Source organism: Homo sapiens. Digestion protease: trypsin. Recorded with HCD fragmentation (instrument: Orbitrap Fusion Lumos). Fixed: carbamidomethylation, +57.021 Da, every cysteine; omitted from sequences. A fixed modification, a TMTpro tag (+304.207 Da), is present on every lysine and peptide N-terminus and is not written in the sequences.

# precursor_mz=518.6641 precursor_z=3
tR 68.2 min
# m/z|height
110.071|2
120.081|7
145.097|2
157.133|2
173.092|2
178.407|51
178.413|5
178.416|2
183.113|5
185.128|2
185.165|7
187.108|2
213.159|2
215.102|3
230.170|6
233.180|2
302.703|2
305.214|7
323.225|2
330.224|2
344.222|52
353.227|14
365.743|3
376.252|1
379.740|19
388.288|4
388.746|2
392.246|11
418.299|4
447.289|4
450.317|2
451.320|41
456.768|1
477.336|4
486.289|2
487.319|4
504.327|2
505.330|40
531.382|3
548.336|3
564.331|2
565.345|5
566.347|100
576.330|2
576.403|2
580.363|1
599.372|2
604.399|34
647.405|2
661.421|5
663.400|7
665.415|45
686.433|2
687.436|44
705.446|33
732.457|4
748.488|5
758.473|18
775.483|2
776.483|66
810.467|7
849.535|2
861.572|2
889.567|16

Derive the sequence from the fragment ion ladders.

Precursor record: m/z 518.6641 | charge 3+ | neutral mass 1552.970 Da.

y ladder from the C-terminus, baseline water + proton = 19.018:
y1 451.320: +432.302 = K(+304.21)
y2 566.347: +115.027 = D
y3 665.415: +99.068 = V
y5 849.535: +184.120 = tentatively A + L/I, order unknown
Mass difference, last y ion to MH+: 704.44 = an unassigned stretch

From the N-terminus, the b series, with one proton (1.007) as its origin:
b1 392.246: +391.239 = S with the terminal +304.21
b2 505.330: +113.084 = L/I
b3 604.399: +99.069 = V
b4 705.446: +101.047 = T
b5 776.483: +71.037 = A
b6 889.567: +113.084 = L/I
Final b -> MH+ less water: 646.40 = an unassigned stretch

Result: SIVTALVDK, 1552.969 Da (calculated). The masses do not tell L from I, so that choice is not read from the ladders.

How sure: secure
Peaks accounted for: 145.097 (internal-TA-CO); 157.133 (internal-AL-CO); 173.092 (internal-TA); 185.128 (internal-AL); 185.165 (internal-IV-CO); 187.108 (internal-VD-CO); 213.159 (internal-IV); 215.102 (internal-VD); 305.214 (whole tag); 392.246 (b1); 451.320 (y1); 477.336 (a2); 487.319 (b2-H2O); 505.330 (b2); 548.336 (y2-H2O); 566.347 (y2); 576.403 (a3); 604.399 (b3); 647.405 (y3-H2O); 665.415 (y3); 687.436 (b4-H2O); 705.446 (b4); 748.488 (a5); 758.473 (b5-H2O); 776.483 (b5); 849.535 (y5); 861.572 (a6); 889.567 (b6)